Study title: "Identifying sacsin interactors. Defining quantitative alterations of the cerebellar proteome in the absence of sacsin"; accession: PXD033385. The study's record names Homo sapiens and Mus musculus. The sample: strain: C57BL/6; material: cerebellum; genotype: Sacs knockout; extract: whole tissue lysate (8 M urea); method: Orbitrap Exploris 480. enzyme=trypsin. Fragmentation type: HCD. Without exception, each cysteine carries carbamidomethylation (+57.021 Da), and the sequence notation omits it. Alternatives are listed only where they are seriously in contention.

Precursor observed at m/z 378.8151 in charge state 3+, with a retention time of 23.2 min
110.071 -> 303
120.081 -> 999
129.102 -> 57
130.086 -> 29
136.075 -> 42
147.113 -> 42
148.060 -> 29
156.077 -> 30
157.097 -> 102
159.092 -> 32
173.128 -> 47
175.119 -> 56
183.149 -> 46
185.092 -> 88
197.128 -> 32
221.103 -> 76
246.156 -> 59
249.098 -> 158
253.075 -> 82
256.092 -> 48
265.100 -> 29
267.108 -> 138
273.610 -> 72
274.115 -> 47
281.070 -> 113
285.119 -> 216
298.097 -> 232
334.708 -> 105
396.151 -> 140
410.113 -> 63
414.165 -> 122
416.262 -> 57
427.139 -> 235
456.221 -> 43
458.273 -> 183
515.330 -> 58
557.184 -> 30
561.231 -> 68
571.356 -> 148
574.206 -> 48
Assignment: CHEFFEHE, probability 99%
Mods: only the fixed ones
Formula: C50H63N13O16S
Precursor error: -0.2 ppm
Bonds covered: 6 of 7
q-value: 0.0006
Measured neutral mass: 1133.423 Da
Cleavage: one end was not made by the enzyme
Peak identities: {"110.071": "imm(H)", "120.081": "imm(F)", "148.060": "y1", "267.108": "y2-H2O", "285.119": "y2", "298.097": "b2", "396.151": "y3-H2O", "414.165": "y3", "427.139": "b3", "561.231": "y4", "574.206": "b4"}